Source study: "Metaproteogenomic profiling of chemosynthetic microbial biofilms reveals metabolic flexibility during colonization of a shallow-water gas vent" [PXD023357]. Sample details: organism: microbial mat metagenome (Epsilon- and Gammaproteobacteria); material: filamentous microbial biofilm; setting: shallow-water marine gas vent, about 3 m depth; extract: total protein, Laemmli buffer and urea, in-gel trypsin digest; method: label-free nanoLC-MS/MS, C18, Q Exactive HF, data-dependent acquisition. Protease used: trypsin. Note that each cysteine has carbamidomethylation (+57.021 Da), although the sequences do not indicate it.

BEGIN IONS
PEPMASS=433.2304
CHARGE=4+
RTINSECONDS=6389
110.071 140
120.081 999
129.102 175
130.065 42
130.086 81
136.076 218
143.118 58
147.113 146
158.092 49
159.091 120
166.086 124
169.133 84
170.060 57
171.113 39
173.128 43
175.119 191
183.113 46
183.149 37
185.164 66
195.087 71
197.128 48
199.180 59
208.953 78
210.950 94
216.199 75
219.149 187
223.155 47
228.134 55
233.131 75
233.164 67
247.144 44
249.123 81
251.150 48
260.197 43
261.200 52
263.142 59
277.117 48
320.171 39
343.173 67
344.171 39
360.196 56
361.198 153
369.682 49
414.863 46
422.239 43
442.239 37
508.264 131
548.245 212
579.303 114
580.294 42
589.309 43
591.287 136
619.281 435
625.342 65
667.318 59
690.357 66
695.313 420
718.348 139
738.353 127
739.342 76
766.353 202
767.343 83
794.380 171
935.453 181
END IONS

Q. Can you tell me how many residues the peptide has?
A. A total of 14 residues.

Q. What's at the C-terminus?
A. R = arginine.

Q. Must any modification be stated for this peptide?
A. Yes, it bears oxidation on M2.

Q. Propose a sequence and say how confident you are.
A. VM[+15.9949]LIGHKPVCAFWR
How sure: confident, 99%

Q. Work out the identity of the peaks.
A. 120.08 -> immonium F, 175.12 -> y1, 935.45 -> y7, 361.20 -> y2, 110.07 -> immonium H, 508.26 -> y3, 159.09 -> immonium W, 579.30 -> y4, 360.20 -> b3, 158.09 -> y1-NH3, 183.11 -> b2-CH4SO, 344.17 -> y2-NH3

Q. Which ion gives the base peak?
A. The peak at m/z 120.081 belongs to immonium F, i.e. the immonium ion of phenylalanine.

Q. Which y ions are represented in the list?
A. y1, y2, y3, y4 and y7.